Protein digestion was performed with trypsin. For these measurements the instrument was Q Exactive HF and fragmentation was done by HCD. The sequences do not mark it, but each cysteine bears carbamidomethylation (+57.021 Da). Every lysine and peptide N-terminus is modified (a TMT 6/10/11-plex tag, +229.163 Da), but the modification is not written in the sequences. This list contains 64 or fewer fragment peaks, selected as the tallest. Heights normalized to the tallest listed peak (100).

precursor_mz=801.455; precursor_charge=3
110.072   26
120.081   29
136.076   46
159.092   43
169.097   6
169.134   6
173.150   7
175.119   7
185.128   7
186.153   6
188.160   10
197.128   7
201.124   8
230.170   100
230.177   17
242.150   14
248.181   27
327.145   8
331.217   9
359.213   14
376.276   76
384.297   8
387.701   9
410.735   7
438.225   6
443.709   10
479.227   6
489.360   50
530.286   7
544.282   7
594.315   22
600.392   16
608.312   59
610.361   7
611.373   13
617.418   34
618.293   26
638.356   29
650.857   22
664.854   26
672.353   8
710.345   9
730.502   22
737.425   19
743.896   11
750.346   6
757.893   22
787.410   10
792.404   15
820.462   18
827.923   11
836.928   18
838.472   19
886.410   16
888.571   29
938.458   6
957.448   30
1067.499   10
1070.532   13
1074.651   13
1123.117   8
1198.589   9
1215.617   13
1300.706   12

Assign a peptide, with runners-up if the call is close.
1) ESGDREALQLWSALQLK - firm, 99%

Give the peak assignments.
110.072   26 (?)
120.081   29 (?)
136.076   46 (?)
159.092   43 (imm(W))
169.097   6 (?)
169.134   6 (?)
173.150   7 (?)
175.119   7 (?)
185.128   7 (internal AL)
186.153   6 (?)
188.160   10 (?)
197.128   7 (?)
201.124   8 (?)
230.170   100 (cleaved tag)
230.177   17 (?)
242.150   14 (internal LQ)
248.181   27 (?)
327.145   8 (?)
331.217   9 (a1)
359.213   14 (b1)
376.276   76 (y1)
384.297   8 (?)
387.701   9 (b5(2+))
410.735   7 (?)
438.225   6 (?)
443.709   10 (b6-NH3(2+))
479.227   6 (b7-NH3(2+))
489.360   50 (y2)
530.286   7 (?)
544.282   7 (b8(2+))
594.315   22 (?)
600.392   16 (y3-NH3)
608.312   59 (b9(2+))
610.361   7 (?)
611.373   13 (?)
617.418   34 (y3)
618.293   26 (b4)
638.356   29 (?)
650.857   22 (?)
664.854   26 (b10(2+))
672.353   8 (?)
710.345   9 (?)
730.502   22 (y4)
737.425   19 (?)
743.896   11 (?)
750.346   6 (?)
757.893   22 (b11(2+))
787.410   10 (?)
792.404   15 (b12-H2O(2+))
820.462   18 (?)
827.923   11 (b13-H2O(2+))
836.928   18 (b13(2+))
838.472   19 (?)
886.410   16 (b6-NH3)
888.571   29 (y6)
938.458   6 (?)
957.448   30 (b7-NH3)
1067.499   10 (?)
1070.532   13 (b8-NH3)
1074.651   13 (y7)
1123.117   8 (?)
1198.589   9 (b9-NH3)
1215.617   13 (b9)
1300.706   12 (?)

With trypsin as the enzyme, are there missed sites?
1 altogether: after R5.

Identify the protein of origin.
Ketosamine-3-kinase (FN3KRP, Q9HA64), residues 183 to 199.

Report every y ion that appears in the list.
y1, y2, y3, y4, y6 and y7.